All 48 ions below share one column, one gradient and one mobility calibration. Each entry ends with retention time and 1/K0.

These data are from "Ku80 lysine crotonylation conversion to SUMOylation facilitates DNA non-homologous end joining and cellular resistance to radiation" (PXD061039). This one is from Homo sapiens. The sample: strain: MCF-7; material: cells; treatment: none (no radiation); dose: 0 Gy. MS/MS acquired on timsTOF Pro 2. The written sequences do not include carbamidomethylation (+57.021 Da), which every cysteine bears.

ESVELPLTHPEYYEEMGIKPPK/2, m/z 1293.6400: 54.7 min, 1/K0 1.350
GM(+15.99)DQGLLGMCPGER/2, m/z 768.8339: 31.3 min, 1/K0 1.022
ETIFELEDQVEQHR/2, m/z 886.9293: 47.3 min, 1/K0 1.102
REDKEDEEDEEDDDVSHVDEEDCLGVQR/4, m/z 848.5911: 21.5 min, 1/K0 1.019
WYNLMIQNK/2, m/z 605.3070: 40.8 min, 1/K0 0.941
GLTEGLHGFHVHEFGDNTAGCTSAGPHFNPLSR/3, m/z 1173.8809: 44.3 min, 1/K0 1.137
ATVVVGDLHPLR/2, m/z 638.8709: 28.9 min, 1/K0 0.997
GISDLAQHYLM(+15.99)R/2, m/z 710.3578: 40.5 min, 1/K0 1.058
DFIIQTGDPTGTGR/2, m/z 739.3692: 38.1 min, 1/K0 1.007
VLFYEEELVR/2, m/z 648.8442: 51.4 min, 1/K0 0.982
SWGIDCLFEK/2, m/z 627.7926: 64.3 min, 1/K0 0.940
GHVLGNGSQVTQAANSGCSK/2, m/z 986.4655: 7.4 min, 1/K0 1.140
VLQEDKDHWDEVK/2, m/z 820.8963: 11.6 min, 1/K0 1.086
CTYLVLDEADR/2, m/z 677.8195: 36.0 min, 1/K0 0.981
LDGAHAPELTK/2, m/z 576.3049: 9.9 min, 1/K0 0.924
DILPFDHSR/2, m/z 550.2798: 30.6 min, 1/K0 0.912
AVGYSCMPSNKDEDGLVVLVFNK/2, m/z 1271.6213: 61.1 min, 1/K0 1.340
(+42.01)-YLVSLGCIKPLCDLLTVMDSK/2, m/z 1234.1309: 84.8 min, 1/K0 1.354
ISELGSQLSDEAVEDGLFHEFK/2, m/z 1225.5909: 68.2 min, 1/K0 1.313
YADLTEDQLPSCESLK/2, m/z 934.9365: 39.8 min, 1/K0 1.157
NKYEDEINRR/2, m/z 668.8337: 5.7 min, 1/K0 0.961
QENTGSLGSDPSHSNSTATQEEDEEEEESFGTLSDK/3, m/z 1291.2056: 33.7 min, 1/K0 1.100
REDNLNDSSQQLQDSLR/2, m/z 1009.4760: 23.1 min, 1/K0 1.161
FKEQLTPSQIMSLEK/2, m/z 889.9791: 42.8 min, 1/K0 1.145
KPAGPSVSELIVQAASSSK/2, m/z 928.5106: 42.9 min, 1/K0 1.128
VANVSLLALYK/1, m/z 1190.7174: 52.2 min, 1/K0 1.077
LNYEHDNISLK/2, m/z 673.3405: 17.7 min, 1/K0 1.002
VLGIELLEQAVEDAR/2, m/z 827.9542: 83.1 min, 1/K0 1.116
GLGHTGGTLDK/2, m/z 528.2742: 0.7 min, 1/K0 0.876
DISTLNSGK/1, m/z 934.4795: 8.5 min, 1/K0 1.149
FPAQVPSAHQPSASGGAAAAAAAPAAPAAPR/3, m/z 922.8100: 29.7 min, 1/K0 1.223
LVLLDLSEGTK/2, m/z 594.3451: 51.7 min, 1/K0 0.923
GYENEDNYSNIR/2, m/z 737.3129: 13.5 min, 1/K0 0.994
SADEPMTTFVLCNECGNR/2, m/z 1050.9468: 46.2 min, 1/K0 1.186
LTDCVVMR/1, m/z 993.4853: 16.1 min, 1/K0 1.041
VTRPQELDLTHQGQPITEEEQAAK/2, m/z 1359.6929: 26.6 min, 1/K0 1.324
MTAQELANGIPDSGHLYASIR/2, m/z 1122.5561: 52.4 min, 1/K0 1.295
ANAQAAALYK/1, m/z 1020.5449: 8.3 min, 1/K0 1.056
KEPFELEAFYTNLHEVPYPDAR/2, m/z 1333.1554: 64.0 min, 1/K0 1.348
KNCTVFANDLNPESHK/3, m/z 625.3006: 14.9 min, 1/K0 0.914
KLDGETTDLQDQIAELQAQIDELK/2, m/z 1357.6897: 79.6 min, 1/K0 1.343
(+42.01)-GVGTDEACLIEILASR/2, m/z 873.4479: 86.8 min, 1/K0 1.160
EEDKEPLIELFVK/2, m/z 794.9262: 62.6 min, 1/K0 1.059
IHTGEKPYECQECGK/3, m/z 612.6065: 4.4 min, 1/K0 0.844
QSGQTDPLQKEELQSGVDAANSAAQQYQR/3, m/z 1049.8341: 38.4 min, 1/K0 1.039
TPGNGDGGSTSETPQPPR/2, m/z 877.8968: 8.1 min, 1/K0 1.047
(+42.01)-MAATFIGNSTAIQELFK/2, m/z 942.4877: 84.1 min, 1/K0 1.157
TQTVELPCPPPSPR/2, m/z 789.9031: 31.4 min, 1/K0 1.036